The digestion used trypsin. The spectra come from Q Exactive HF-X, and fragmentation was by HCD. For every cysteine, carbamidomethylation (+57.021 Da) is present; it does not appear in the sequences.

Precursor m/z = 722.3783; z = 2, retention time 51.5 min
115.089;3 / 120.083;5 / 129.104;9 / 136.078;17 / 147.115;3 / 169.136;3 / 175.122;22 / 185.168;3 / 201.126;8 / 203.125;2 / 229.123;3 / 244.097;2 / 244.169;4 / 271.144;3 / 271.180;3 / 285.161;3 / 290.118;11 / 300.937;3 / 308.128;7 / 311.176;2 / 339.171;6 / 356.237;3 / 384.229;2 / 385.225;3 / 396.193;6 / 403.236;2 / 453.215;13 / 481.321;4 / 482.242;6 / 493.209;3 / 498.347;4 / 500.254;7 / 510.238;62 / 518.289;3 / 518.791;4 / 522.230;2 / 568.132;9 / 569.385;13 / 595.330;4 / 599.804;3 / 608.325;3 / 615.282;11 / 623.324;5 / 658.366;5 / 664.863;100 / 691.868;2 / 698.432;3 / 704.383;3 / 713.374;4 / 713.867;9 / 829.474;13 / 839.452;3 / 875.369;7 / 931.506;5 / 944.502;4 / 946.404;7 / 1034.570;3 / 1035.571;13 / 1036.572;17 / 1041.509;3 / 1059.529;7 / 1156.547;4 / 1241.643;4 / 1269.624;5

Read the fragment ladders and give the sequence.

The neutral mass calculated from the precursor m/z 722.3783 and charge 2+ is 1442.742 Da.

y series, read from the C-terminus, starting from water plus a proton (19.018):
y1 175.122: +156.104 = R
y? 498.347: +323.225 = an unassigned stretch
y? 569.385: +71.038 = A
y? 698.432: +129.047 = E
y? 829.474: +131.042 = M
y? 944.502: +115.028 = D
y? 1059.529: +115.027 = D
Interval from the last y ion to the full peptide (MH+): 384.22 = an unassigned stretch

Start at 1.007 (a proton) and follow the b series from the N-terminus:
b2 229.123: +228.116 = a gap, perhaps D + L/I, or E + V
b3 385.225: +156.102 = R
b4 500.254: +115.029 = D
b5 615.282: +115.028 = D
b7 875.369: +260.087 = a gap, perhaps E + M
b8 946.404: +71.035 = A
b10 1156.547: +210.143 = a gap, perhaps L/I + P
b11 1269.624: +113.077 = L/I
MH+ minus water minus the last b ion: 156.11 = R

These singly charged ions give only part of the sequence: {228.116}RDDMEA{210.143}LR. Read L as L or I.

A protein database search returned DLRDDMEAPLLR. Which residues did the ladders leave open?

228.116 Da is DL, whose residues add up to 228.111.
210.143 Da is PL, whose residues add up to 210.137.
Its calculated mass is 1442.719 Da, and the precursor gives 1442.742.

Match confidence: 99%
Annotated peaks: y_1 (175.12), a_2 (201.13), b_2 (229.12), y_2-NH3 (271.18), b_3 (385.23), y_4-NH3 (481.32), b_4-H2O (482.24), y_4 (498.35), b_4 (500.25), b_9++ (522.23), y_5 (569.39), y_10-NH3++ (599.80), y_10++ (608.33), b_5 (615.28), y_11++ (664.86), y_6 (698.43), p-H2O++ (713.37), p-NH3++ (713.87), y_7 (829.47), b_7 (875.37), y_8 (944.50), b_8 (946.40), y_9-H2O (1041.51), y_9 (1059.53), b_10 (1156.55), a_11 (1241.64), b_11 (1269.62)